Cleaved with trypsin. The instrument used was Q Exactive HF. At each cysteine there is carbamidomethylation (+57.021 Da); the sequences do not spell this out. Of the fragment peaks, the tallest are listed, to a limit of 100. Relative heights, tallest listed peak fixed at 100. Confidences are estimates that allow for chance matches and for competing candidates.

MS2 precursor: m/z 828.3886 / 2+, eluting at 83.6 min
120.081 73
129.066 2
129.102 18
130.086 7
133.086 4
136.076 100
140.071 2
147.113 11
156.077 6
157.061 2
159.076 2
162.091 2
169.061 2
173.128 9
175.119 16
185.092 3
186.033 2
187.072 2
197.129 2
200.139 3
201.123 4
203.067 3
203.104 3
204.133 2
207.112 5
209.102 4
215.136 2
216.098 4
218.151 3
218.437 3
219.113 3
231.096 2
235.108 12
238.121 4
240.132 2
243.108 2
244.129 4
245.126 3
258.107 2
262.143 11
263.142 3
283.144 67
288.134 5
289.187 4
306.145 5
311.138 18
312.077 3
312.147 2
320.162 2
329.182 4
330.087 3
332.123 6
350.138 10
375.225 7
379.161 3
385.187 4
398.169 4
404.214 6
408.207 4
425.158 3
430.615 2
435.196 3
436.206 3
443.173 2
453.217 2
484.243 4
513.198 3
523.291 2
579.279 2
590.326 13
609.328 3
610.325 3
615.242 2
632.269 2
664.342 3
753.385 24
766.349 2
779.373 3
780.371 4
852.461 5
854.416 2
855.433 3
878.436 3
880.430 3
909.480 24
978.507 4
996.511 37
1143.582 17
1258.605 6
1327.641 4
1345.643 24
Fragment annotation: 175.119 y1; 590.326 y5; 753.385 y6; 852.461 y7; 909.480 y8; 996.511 y9; 1143.582 y10; 1258.605 y11; 1345.643 y12; 311.138 b2; 398.169 b3; 513.198 b4; 245.126 y2-NH3; 978.507 y9-H2O; 1327.641 y12-H2O; 283.144 a2; 173.128 int IS-CO; 201.123 int IS; 203.067 int SD; 207.112 int FS-CO; 216.098 int SQ; 235.108 int FS; 244.129 int SGV; 320.162 int GVY; 329.182 int SQI; 332.123 int FSD-H2O; 350.138 int FSD; 379.161 int YSQ; 120.081 Imm-F; 136.076 Imm-Y
Match: YFSDFSGVYSQISR (0.99)
Mods: none
Error: -0.1 ppm
Intensity explained: 70%
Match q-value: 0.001
Order taken from the database: Y1-F2, S10-S13